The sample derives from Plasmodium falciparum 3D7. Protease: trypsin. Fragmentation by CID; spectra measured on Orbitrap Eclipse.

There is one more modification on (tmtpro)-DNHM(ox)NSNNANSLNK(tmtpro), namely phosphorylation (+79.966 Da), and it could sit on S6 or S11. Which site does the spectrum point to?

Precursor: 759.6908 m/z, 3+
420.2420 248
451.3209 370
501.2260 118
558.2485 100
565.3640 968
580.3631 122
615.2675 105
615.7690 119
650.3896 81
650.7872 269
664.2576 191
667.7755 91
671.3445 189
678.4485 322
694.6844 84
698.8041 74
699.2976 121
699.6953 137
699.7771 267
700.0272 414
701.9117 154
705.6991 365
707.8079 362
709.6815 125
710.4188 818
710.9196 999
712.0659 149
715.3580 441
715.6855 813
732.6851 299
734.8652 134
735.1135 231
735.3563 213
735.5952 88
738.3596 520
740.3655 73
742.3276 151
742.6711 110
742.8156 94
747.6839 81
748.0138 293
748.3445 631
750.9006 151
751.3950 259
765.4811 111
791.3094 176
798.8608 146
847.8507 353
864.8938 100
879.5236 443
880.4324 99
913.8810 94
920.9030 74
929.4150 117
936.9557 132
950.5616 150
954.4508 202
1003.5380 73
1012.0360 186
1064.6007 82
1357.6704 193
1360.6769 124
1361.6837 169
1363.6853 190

On the basis of b8²⁺ at 664.2576, b9²⁺ at 699.7771 and y5 at 879.5236, the site that fits is S6, not S11. Answer: S6 ((tmtpro)-DNHM(ox)NS(ph)NNANSLNK(tmtpro)).

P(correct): 0.99
Fragment matches:
420.24  b1
451.32  y1
501.23  b6-H3PO4²⁺
558.25  b7-H3PO4²⁺
565.36  y2
615.27  b8-H3PO4²⁺
615.77  b8-H3PO4²⁺+i
650.79  b9-H3PO4²⁺
664.26  b8²⁺
671.34  b3
678.45  y3
699.78  b9²⁺
707.81  b10-H3PO4²⁺
738.36  p-CH4SO³⁺
765.48  y4
791.31  b11-H2O²⁺
847.85  b12-H2O²⁺
864.89  b13-H3PO4²⁺
879.52  y5
880.43  y13-H3PO4²⁺
913.88  b13²⁺
920.90  y13-NH3²⁺
929.42  y13²⁺
950.56  y6
1064.60  y7